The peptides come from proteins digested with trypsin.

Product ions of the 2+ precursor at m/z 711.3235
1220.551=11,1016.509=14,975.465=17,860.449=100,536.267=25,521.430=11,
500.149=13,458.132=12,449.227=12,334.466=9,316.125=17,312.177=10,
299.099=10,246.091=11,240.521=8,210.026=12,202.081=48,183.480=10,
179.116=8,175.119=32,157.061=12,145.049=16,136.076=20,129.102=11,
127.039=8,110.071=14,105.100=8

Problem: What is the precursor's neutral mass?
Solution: By the relation M = (m/z − 1.00728) × 2, M is 1420.632 Da.

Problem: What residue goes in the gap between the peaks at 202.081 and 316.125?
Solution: Measured gap 114.044 versus residue mass 114.043: a match to asparagine (N).

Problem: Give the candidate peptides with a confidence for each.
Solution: NSNMDPNLSHHR, probability 99%

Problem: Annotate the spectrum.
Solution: 860.449 [y7] | 202.081 [b2] | 175.119 [y1] | 536.267 [y4] | 975.465 [y8] | 316.125 [b3] | 110.071 [imm(H)] | 1220.551 [y10] | 246.091 [internal NM] | 299.099 [b3-17] | 312.177 [y2]

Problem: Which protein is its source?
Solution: UTP:RNA uridylyltransferase 1 (URT1, O64642), residues 196 to 207; the same sequence is also encoded elsewhere (other genes: 3).